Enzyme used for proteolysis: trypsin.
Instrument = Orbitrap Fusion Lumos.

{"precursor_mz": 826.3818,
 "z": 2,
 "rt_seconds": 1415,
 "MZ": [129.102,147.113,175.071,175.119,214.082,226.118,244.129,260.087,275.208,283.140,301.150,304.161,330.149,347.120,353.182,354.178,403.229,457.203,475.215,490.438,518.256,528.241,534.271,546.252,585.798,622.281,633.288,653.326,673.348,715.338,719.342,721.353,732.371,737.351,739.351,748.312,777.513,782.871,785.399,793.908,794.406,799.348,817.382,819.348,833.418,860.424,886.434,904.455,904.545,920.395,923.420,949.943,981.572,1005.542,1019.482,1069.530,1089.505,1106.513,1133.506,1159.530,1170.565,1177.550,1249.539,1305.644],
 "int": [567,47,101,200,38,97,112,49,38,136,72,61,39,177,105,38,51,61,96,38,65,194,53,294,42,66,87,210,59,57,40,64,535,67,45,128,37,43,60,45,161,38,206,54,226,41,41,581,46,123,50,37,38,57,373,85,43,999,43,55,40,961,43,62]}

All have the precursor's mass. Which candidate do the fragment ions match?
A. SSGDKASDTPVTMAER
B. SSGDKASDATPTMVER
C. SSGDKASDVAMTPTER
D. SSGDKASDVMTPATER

Option B.

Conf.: 99%
Annotation: 175.119 -> y1+; 304.161 -> y2+; 403.229 -> y3+; 534.271 -> y4+; 732.371 -> y6+; 833.418 -> y7+; 904.455 -> y8+; 1019.482 -> y9+; 1106.513 -> y10+; 1177.550 -> y11+; 1305.644 -> y12+; 653.326 -> y12++; 739.351 -> y14++; 782.871 -> y15++; 175.071 -> b2+; 347.120 -> b4+; 475.215 -> b5+; 546.252 -> b6+; 633.288 -> b7+; 748.312 -> b8+; 819.348 -> b9+; 920.395 -> b10+; 1249.539 -> b13+; 715.338 -> y6-NH3+; 1159.530 -> y11-H2O+; 214.082 -> b3-H2O+; 457.203 -> b5-H2O+; 528.241 -> b6-H2O+; 518.256 -> a6+; 817.382 -> precursor-H2O++; 244.129 -> int(DK); 260.087 -> int(SGD); 301.150 -> int(GDK); 330.149 -> int(PTM)